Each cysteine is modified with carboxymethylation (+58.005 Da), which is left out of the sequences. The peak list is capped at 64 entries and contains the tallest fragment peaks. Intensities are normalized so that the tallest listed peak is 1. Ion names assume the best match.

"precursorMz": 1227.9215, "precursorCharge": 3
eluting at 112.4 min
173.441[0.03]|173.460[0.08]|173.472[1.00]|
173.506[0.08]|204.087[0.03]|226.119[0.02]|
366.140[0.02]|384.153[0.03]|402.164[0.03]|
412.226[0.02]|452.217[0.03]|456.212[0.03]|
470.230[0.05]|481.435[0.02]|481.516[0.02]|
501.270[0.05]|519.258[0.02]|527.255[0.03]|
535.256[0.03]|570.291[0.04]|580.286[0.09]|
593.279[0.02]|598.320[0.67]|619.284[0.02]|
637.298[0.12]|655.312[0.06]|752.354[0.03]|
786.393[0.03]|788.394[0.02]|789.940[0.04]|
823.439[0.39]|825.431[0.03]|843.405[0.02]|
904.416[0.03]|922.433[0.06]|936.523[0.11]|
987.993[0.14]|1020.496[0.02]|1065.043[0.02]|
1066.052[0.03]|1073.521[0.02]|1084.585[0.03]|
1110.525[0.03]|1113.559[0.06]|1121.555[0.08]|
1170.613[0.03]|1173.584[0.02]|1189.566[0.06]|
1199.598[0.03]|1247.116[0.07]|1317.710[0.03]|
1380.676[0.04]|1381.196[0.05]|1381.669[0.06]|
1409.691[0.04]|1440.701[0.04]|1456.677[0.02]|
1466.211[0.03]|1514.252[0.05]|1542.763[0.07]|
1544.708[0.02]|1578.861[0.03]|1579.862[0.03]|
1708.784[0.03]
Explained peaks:
501.27  y4
598.32  y5
823.44  y7
412.23  y7++
936.52  y8
1170.61  y10
1317.71  y11
987.99  y18++
1065.04  y20++
1113.56  y21++
1247.12  y24++
1380.68  y27++
1514.25  y30++
1542.76  y31++
402.16  b5
655.31  b8
752.35  b9
922.43  b11
1189.57  b14
1456.68  b17
384.15  b5-H2O
580.29  b7-H2O
637.30  b8-H2O
904.42  b11-H2O
1381.67  b16-H2O
226.12  int(PQ)
452.22  int(PPQE)
519.26  int(PGPP(ox)GP)
535.26  int(PP(ox)GP(ox)PG)
Call: TGDAGPVGPP(ox)GP(ox)PGPP(ox)GPPGPPSGGFDFSFLPQPPQEK - doubtful; alternatively TGDAGPVGPP(ox)GPP(ox)GPPGP(ox)PGPPSGGFDFSFLPQPPQEK - doubtful; alternatively TGDAGPVGPP(ox)GP(ox)PGPPGPP(ox)GPPSGGFDFSFLPQPPQEK - doubtful
Neutral mass: 3680.743 Da

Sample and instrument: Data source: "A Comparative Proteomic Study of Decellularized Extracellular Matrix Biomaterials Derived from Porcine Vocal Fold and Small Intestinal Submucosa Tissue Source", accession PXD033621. Species sampled: Sus scrofa. Peptides were produced with trypsin as the protease. Instrument: Orbitrap Fusion.